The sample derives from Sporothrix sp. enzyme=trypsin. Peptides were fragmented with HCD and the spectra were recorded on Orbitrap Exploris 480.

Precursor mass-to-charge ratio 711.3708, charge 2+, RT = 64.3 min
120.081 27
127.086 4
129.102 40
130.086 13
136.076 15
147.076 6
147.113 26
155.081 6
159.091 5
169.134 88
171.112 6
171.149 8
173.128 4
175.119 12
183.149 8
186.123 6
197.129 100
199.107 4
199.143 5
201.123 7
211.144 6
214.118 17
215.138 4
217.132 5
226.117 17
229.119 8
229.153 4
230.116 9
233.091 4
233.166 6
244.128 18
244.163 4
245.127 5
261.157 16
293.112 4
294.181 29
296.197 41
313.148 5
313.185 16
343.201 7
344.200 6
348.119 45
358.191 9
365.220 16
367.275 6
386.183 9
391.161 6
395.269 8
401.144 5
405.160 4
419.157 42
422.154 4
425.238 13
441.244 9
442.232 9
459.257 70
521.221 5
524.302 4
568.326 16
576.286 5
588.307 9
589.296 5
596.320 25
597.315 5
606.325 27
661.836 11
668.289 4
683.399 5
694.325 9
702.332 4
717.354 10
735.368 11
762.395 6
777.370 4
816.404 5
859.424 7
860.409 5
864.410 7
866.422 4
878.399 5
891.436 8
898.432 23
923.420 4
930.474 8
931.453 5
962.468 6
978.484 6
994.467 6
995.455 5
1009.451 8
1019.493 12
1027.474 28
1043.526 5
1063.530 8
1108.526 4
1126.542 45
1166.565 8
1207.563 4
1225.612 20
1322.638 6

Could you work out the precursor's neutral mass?
1420.727 Da, i.e. (m/z − 1.00728) × 2.

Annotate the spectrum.
imm F = 120.081, y(1)-18 = 129.102, y(1)-17 = 130.086, imm Y = 136.076, y(1) = 147.113, a(2) = 169.134, internal PT-28 = 171.112, internal VV-28 = 171.149, b(2) = 197.129, internal PT = 199.107, internal VV = 199.143, internal VE-28 = 201.123, internal FP-28 = 217.132, internal VE = 229.119, y(2)-17 = 244.128, internal FP = 245.127, y(2) = 261.157, internal EY = 293.112, b(3) = 296.197, internal PTN = 313.148, b(4) = 395.269, internal EYE = 422.154, internal PVVE = 425.238, y(4)-18 = 441.244, y(4)-17 = 442.232, y(4) = 459.257, internal VEYE = 521.221, internal PVVEY = 588.307, y(5)-17 = 589.296, y(5) = 606.325, y(11)^2 = 661.836, y(6)-18 = 717.354, y(6) = 735.368, y(7) = 898.432, y(8) = 1027.474, y(9)-18 = 1108.526, y(9) = 1126.542, y(10) = 1225.612

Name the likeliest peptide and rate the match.
1. VPVVEYEFPTNK (very strong)

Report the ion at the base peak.
Ion b(2) is the peak at m/z 197.129: the first 2 residues (VP), charge 1+.